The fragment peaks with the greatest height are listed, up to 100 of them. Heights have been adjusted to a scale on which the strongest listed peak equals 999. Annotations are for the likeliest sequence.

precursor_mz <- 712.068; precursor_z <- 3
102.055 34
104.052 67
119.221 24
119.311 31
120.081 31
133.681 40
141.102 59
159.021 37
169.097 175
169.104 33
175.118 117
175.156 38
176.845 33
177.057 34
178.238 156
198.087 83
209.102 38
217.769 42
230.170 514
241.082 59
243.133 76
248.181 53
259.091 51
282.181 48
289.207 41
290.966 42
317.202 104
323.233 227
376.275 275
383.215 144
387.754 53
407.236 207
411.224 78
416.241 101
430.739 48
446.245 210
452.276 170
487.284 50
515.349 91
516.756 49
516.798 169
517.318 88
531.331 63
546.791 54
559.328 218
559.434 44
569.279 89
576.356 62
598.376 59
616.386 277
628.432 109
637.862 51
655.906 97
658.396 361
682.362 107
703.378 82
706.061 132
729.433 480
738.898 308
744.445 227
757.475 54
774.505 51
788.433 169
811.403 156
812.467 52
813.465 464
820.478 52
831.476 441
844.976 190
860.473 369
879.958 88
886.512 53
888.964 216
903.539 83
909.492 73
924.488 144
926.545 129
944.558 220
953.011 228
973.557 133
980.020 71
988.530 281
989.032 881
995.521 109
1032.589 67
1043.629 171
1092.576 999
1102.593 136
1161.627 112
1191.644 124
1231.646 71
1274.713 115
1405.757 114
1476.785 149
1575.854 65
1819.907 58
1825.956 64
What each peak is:
mz,ion
102.055,imm E
104.052,imm M
230.170,whole tag
289.207,a1
317.202,b1
323.233,y3^2
376.275,y1
387.754,y4^2
446.245,b2
452.276,y5^2
515.349,y2-NH3
516.798,y6^2
531.331,a3
559.328,b3
628.432,y3-NH3
637.862,y8^2
658.396,b4
703.378,y9^2
706.061,prec-H2O^3
729.433,b5
738.898,y10^2
757.475,y4-NH3
774.505,y4
788.433,y11^2
844.976,y12^2
860.473,b6
879.958,b13^2
886.512,y5-NH3
903.539,y5
909.492,y13^2
973.557,b7
1032.589,y6
1102.593,b8
1161.627,y7
1231.646,b9
1274.713,y8
1405.757,y9
1476.785,y10
1575.854,y11
ID: [+229.1629]-SELVAMLEEEELRK[+229.1629] - firm, 99%
Modifications: a TMT 6/10/11-plex tag on the N-terminus and a TMT 6/10/11-plex tag on K14; Monoisotopic mass: 2133.1757 Da; Cleavages seen: 12 of 13; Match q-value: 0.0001; Protein: ADP ribosylation factor like GTPase 1 (ARL1, A0ABI7YNE4); Taxon: Felis catus; Measured neutral mass: 2133.182 Da

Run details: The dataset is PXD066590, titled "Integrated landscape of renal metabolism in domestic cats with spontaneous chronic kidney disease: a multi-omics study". The sample is from Felis catus. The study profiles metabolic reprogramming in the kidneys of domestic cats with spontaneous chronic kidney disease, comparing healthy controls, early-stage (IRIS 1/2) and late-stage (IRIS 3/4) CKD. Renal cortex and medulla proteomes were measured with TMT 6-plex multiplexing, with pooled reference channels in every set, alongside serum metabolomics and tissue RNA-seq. Digested with trypsin. The experiment used Orbitrap Fusion Lumos as its mass spectrometer.